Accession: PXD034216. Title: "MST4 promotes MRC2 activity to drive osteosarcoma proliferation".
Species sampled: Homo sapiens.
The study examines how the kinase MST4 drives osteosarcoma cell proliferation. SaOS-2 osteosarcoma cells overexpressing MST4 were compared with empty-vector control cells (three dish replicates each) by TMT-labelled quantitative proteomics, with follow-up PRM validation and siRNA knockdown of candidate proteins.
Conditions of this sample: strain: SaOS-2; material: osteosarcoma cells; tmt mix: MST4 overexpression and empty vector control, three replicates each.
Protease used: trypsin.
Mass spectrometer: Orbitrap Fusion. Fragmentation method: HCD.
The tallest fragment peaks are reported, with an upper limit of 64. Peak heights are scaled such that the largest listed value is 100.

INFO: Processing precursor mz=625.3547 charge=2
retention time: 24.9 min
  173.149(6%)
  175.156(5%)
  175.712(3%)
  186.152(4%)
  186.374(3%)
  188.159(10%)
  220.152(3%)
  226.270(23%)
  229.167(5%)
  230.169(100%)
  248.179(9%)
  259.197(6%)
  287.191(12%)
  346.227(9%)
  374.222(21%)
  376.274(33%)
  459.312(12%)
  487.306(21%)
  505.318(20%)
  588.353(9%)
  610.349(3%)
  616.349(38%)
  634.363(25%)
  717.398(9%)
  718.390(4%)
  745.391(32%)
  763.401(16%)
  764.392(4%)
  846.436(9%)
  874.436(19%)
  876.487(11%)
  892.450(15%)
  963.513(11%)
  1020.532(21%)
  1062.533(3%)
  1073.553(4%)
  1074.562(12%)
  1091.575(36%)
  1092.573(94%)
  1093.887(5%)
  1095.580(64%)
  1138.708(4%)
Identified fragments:
- 376.274: y1
- 505.318: y2
- 634.363: y3
- 763.401: y4
- 876.487: y5
- 963.513: y6
- 287.191: b1
- 374.222: b2
- 487.306: b3
- 616.349: b4
- 745.391: b5
- 874.436: b6
- 259.197: a1
- 346.227: a2
- 459.312: a3
- 588.353: a4
- 717.398: a5
- 846.436: a6
- 230.169: cleaved tag
Proposed sequence: (tmt)-GSLEEEK(tmt)
Conf.: firm, 99%
Close rivals: none close
Precursor error: -1.5 ppm
Matched intensity: 55%
Neutral mass: 1248.695 Da